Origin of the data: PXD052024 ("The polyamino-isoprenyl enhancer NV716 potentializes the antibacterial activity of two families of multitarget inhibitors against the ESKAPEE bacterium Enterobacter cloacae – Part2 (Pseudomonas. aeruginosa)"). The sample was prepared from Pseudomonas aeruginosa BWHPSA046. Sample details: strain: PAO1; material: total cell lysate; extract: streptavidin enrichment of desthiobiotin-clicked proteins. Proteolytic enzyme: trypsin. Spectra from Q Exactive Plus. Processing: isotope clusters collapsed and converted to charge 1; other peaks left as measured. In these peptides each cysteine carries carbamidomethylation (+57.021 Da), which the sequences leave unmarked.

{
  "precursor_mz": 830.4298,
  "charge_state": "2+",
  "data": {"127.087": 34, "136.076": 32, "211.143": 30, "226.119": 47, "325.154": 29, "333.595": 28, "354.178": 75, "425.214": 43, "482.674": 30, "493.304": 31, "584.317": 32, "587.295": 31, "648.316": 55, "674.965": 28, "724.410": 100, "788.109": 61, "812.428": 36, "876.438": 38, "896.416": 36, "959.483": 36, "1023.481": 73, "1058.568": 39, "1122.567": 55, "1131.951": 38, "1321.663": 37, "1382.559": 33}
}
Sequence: LPQQAVFLDSPM[Oxidation]AAR (probable)
PTMs: oxidation on M12 | Share of listed intensity explained: 46% | Cleavages seen: 6 of 14 | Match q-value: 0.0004 | Measured neutral mass: 1658.845 Da | Order taken from the database: L1-P2, Q4-A5, L8-D9, S10-R15
Fragment matches: 354.178: int(PQQ), 1023.481: y9, 1122.567: y10, 648.316: y6, 425.214: int(PQQA), 1058.568: y10-64, 876.438: y8, 1321.663: y12, 812.428: y8-64, 584.317: y6-64, 211.143: b2